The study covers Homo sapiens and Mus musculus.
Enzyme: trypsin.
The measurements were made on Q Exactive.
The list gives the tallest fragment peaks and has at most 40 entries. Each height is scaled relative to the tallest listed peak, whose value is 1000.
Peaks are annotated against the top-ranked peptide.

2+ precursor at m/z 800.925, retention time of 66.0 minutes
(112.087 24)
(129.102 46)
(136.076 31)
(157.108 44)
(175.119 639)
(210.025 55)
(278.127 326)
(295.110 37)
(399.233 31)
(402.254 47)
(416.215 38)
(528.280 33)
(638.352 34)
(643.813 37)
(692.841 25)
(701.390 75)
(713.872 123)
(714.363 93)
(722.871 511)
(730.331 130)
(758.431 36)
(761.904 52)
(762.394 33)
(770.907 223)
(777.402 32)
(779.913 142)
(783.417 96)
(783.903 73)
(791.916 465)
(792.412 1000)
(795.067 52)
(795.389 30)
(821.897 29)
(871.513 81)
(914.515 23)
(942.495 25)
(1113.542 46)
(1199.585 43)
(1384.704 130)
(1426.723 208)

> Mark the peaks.
175.119 y1 +R, 402.254 y3 +AR, 871.513 y7, 722.871 y12++, 399.233 b3 +RLE, 528.280 b4 +E, 730.331 b6 +SD, 942.495 b8 +VL, 1199.585 b10 +QE, 1426.723 b12 +AR, 713.872 b12++, 157.108 y1-H2O, 714.363 y12-NH3++, 791.916 precursor-H2O++, 792.412 precursor-NH3++, 112.087 imm. R-NH3

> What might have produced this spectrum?
RLEESDVLQEARR
Est. probability: 0.99

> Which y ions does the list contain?
y1, y3, y7 and y12.

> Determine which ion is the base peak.
The peak at m/z 792.412 is assigned to precursor-NH3++, which represents the whole peptide after loss of ammonia.